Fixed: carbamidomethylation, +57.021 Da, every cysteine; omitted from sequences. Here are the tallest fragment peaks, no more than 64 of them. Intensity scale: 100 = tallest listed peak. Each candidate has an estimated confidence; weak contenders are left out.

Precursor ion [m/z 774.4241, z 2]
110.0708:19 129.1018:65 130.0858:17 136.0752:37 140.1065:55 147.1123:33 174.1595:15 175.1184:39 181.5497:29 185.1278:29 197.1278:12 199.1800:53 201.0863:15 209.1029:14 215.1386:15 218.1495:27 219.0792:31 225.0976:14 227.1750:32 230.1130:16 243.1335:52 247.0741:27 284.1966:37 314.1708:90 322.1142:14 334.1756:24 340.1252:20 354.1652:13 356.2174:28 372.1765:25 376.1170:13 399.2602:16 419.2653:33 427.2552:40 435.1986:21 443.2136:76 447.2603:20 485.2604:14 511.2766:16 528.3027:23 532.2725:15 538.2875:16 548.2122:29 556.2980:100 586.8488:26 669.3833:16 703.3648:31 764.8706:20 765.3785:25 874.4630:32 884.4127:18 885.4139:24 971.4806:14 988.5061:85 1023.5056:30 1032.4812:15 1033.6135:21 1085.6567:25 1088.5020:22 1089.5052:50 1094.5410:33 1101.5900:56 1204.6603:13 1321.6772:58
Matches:
#1 ILGYINTGK[Propionyl]QEGAK | probable
Modified residues: propionylation on K9; Formula: C69H114N18O22; Calculated mass: 1546.8355 Da; Bond coverage: 8 of 13; Taxon: Homo sapiens; Measured neutral mass: 1546.834 Da
Identified fragments:
110.0708 19 unassigned
129.1018 65 y1-H2O
130.0858 17 y1-NH3
136.0752 37 Imm-Y
140.1065 55 unassigned
147.1123 33 y1
174.1595 15 unassigned
175.1184 39 unassigned
181.5497 29 unassigned
185.1278 29 unassigned
197.1278 12 unassigned
199.1800 53 a2
201.0863 15 unassigned
209.1029 14 unassigned
215.1386 15 unassigned
218.1495 27 y2
219.0792 31 unassigned
225.0976 14 unassigned
227.1750 32 b2
230.1130 16 unassigned
243.1335 52 unassigned
247.0741 27 unassigned
284.1966 37 b3
314.1708 90 unassigned
322.1142 14 unassigned
334.1756 24 internal LGY
340.1252 20 unassigned
354.1652 13 unassigned
356.2174 28 unassigned
372.1765 25 unassigned
376.1170 13 unassigned
399.2602 16 unassigned
419.2653 33 a4
427.2552 40 unassigned
435.1986 21 unassigned
443.2136 76 unassigned
447.2603 20 b4
485.2604 14 unassigned
511.2766 16 unassigned
528.3027 23 unassigned
532.2725 15 y5
538.2875 16 unassigned
548.2122 29 unassigned
556.2980 100 unassigned
586.8488 26 unassigned
669.3833 16 unassigned
703.3648 31 unassigned
764.8706 20 unassigned
765.3785 25 unassigned
874.4630 32 y8
884.4127 18 unassigned
885.4139 24 unassigned
971.4806 14 y9-NH3
988.5061 85 y9
1023.5056 30 unassigned
1032.4812 15 unassigned
1033.6135 21 unassigned
1085.6567 25 unassigned
1088.5020 22 unassigned
1089.5052 50 unassigned
1094.5410 33 unassigned
1101.5900 56 y10
1204.6603 13 unassigned
1321.6772 58 y12

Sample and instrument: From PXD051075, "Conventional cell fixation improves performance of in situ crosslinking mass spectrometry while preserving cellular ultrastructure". Species in the dataset: Escherichia coli and Homo sapiens. Conditions of this sample: strain: A549; material: cells; treatment: no fixation; dose: 1 mM labeling reagent; time: 30 min labeling; medium: Ham's F-12K with 10% FBS. Digestion: trypsin. Spectra from Orbitrap Eclipse, fragmentation method HCD.